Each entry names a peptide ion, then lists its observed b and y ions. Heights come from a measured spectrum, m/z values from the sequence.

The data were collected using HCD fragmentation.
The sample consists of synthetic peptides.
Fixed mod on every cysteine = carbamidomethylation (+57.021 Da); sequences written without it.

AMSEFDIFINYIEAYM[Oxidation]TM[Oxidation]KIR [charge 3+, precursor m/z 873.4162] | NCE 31
175.119	27	y1
203.085	78	b2
288.203	12	y2
290.117	41	b3
416.298	5	y3
419.159	17	b4
523.262	18	y8^2
587.783	5	y9^2
644.325	10	y10^2
664.381	11	y5
681.255	11	b6
725.857	9	y11^2
782.879	47	y12^2
811.416	17	y6
839.421	48	y13^2
912.955	100	y14^2
969.497	40	y15^2
974.480	24	y7
1027.010	60	y16^2
1045.517	34	y8
1100.544	48	y17^2
1165.066	18	y18^2
1174.559	56	y9
1208.582	43	y19^2
1287.644	34	y10
1450.707	14	y11
1564.750	31	y12
1677.834	7	y13

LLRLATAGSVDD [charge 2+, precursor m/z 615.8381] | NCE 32
134.045	19	y1
227.175	6	b2
249.072	100	y2
334.726	2	b6^2
348.140	11	y3
370.245	3	b7^2
383.277	18	b3
398.756	4	b8^2
435.172	1	y4
442.272	11	b9^2
492.194	3	y5
496.361	6	b4
549.319	2	b11^2
563.231	3	y6
567.398	24	b5
664.278	3	y7
668.445	23	b6
739.482	35	b7
796.504	38	b8
883.536	97	b9
982.604	50	b10
1004.501	7	y10
1097.631	5	b11
1117.585	2	y11

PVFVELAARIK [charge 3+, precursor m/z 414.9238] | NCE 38
147.113	11	y1
197.128	100	b2
244.171	3	y4^2
260.197	9	y2
279.690	9	y5^2
336.232	4	y6^2
344.197	81	b3
400.753	1	y7^2
416.298	9	y3
443.265	19	b4
450.287	1	y8^2
487.335	43	y4
523.821	1	y9^2
558.372	79	y5
572.308	9	b5
671.456	31	y6
685.392	1	b6
800.499	31	y7
899.567	11	y8
1046.636	2	y9

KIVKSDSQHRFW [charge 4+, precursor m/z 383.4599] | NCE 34
205.097	26	y1
242.186	6	b2
323.166	21	y4^2
336.208	2	b6^2
341.255	12	b3
352.166	16	y2
379.724	6	b7^2
393.891	2	b10^3
397.528	3	y9^3
430.551	6	y10^3
430.712	31	y6^2
468.246	6	y11^3
488.225	20	y7^2
508.267	62	y3
531.741	55	y8^2
595.789	80	y9^2
645.323	100	y10^2
645.326	100	y4
773.384	12	y5
860.416	27	y6
975.443	11	y7
1062.475	31	y8

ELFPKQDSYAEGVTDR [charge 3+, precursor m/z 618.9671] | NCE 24
175.119	7	y1
243.134	29	b2
290.146	7	y2
374.185	7	y7^2
390.202	7	b3
391.194	29	y3
455.717	5	y8^2
490.262	16	y4
547.283	100	y5
554.769	9	b9^2
590.288	7	b10^2
676.326	62	y6
683.320	6	b12^2
684.823	5	y12^2
733.350	48	y13^2
747.363	44	y7
783.378	4	b14^2
806.884	34	y14^2
910.427	10	y8
945.468	11	b8

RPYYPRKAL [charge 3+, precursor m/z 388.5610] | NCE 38
132.102	20	y1
203.139	2	y2
254.161	60	b2
292.698	2	y5^2
331.234	8	y3
417.224	100	b3
481.272	25	b7^2
487.335	8	y4
516.791	2	b8^2
580.288	19	b4
584.388	60	y5
677.341	9	b5
747.451	9	y6
833.442	3	b6
910.515	8	y7
1007.567	2	y8

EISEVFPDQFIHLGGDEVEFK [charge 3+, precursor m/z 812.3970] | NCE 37
147.113	47	y1
243.134	57	b2
294.181	100	y2
330.166	18	b3
459.209	21	b4
522.292	21	y4
558.277	6	b5
565.777	13	y10^2
651.335	22	y5
759.883	8	y13^2
865.923	36	y15^2
880.405	71	y8
939.457	14	y16^2
993.489	51	y9
1130.548	68	y10
1243.632	22	y11
1390.700	11	y12
1730.838	13	y15

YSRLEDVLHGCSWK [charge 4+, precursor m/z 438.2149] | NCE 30
147.113	13	y1
204.106	1	b3^2
251.103	1	b2
260.648	1	b4^2
325.169	1	b5^2
329.501	1	y8^3
333.192	4	y2
371.861	1	b9^3
382.682	1	b6^2
387.671	34	y6^2
407.204	3	b3
420.224	3	y3
444.212	11	b11^3
444.213	11	y7^2
493.747	9	y8^2
500.586	7	y12^3
520.288	1	b4
529.596	100	y13^3
551.261	8	y9^2
557.288	1	b9^2
580.255	4	y4
585.799	1	b10^2
615.782	1	y10^2
637.276	31	y5
649.330	1	b5
665.814	1	b11^2
672.324	2	y11^2
709.330	1	b12^2
764.357	4	b6
774.335	20	y6
863.426	3	b7
887.419	3	y7
976.510	1	b8

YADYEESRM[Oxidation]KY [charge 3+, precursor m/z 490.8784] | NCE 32
182.081	100	y1
235.108	19	b2
310.176	6	y2
350.135	12	b3
350.676	3	y5^2
415.197	6	y6^2
479.719	16	y7^2
561.250	28	y8^2
613.313	5	y4
618.764	41	y9^2
654.282	38	y10^2
700.345	19	y5
829.387	26	y6
958.430	25	y7

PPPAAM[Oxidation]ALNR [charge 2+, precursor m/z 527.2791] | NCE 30
175.119	4	y1
195.113	9	b2
363.203	1	b4
430.226	29	y8^2
473.283	2	y4
478.753	100	y9^2
620.318	1	y5
691.356	4	y6
762.393	5	y7
859.445	35	y8
956.498	9	y9

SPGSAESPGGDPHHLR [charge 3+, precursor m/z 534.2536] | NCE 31
175.119	16	y1
185.092	23	b2
242.114	17	b3
281.664	23	y4^2
288.203	10	y2
329.146	8	b4
330.190	100	y5^2
400.183	8	b5
425.262	41	y3
493.252	70	y9^2
529.225	13	b6
536.768	38	y10^2
562.321	14	y4
601.289	11	y11^2
616.257	21	b7
636.808	15	y12^2
659.374	54	y5
680.324	15	y13^2
708.834	39	y14^2
888.443	12	y8
942.380	16	b11
985.496	29	y9
1072.528	7	y10